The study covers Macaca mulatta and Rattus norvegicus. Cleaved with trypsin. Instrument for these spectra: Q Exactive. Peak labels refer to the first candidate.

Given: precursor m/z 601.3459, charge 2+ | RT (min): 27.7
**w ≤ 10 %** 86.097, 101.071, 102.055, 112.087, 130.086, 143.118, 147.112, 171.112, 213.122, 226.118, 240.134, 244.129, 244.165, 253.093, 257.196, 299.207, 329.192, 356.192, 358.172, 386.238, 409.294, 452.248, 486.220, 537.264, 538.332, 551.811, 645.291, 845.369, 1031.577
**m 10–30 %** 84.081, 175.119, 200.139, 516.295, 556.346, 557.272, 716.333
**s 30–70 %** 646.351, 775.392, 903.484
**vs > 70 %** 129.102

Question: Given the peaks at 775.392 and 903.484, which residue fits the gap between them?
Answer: Taking the difference yields 128.092, in agreement with lysine (K), residue mass 128.095.

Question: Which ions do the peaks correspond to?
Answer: 175.12 -> y1 +R, 646.35 -> y6, 775.39 -> y7 +E, 903.48 -> y8 +K, 452.25 -> y8++, 1031.58 -> y9 +K, 516.30 -> y9++, 551.81 -> y10++ +A, 171.11 -> b2 +VA, 299.21 -> b3 +K, 556.35 -> b5 +KE, 409.29 -> b4-H2O, 538.33 -> b5-H2O, 143.12 -> a2, 200.14 -> internal AK, 257.20 -> internal KK, 386.24 -> internal KKE, 84.08 -> imm. K-NH3, 102.06 -> imm. E, 112.09 -> imm. R-NH3

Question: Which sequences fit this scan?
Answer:
#1 VAKKEPSTVSR 0.99